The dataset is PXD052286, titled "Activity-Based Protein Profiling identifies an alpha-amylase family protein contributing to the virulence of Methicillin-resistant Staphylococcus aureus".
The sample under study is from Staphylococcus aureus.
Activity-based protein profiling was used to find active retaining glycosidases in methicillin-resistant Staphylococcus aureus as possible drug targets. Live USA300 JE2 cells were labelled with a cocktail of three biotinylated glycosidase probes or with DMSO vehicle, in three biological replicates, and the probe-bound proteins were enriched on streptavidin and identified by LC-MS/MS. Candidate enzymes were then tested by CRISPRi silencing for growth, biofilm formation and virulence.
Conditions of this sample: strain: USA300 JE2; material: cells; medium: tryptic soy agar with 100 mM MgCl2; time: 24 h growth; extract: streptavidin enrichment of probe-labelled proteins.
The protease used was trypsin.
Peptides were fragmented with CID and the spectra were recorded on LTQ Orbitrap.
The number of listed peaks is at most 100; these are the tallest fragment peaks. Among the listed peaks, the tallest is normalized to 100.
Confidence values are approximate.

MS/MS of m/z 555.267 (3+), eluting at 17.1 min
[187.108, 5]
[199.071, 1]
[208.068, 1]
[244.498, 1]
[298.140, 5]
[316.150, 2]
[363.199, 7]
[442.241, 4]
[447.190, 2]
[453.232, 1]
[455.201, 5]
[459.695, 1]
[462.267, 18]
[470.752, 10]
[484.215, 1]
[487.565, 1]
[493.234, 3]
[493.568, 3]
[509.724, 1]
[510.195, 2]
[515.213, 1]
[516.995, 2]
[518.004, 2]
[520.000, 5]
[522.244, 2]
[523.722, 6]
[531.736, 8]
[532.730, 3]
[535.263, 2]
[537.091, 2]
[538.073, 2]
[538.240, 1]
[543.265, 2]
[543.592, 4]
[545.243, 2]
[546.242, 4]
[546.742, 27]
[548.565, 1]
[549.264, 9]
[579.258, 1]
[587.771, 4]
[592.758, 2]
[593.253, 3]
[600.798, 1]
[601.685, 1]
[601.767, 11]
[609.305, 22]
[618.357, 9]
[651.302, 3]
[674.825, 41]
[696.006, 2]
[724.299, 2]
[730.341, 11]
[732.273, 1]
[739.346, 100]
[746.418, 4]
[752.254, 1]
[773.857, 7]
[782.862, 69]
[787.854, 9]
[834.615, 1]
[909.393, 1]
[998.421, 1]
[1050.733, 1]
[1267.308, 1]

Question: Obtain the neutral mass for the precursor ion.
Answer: Multiplying (m/z − 1.00728) by 3 gives a neutral mass of 1662.779 Da.

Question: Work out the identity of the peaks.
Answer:
  187.108 b2
  298.140 b3-H2O
  316.150 b3
  363.199 y3
  442.241 y9²⁺
  447.190 b4
  459.695 b8²⁺
  462.267 y4
  470.752 y10²⁺
  493.234 y14³⁺
  493.568 y14³⁺ iso1
  515.213 b10-NH3²⁺
  522.244 y15³⁺
  523.722 b10²⁺
  549.264 p-H2O³⁺
  592.758 b12-H2O²⁺
  593.253 b12-NH3²⁺
  600.798 y12-NH3²⁺
  601.767 b12²⁺
  609.305 y12²⁺
  618.357 y6
  651.302 b13²⁺
  674.825 y13²⁺
  724.299 b6
  730.341 y14-H2O²⁺
  739.346 y14²⁺
  746.418 y8
  773.857 y15-H2O²⁺
  782.862 y15²⁺

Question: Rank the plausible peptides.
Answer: VSEMNYGHGAGVVTSR
Assignment confidence: 99%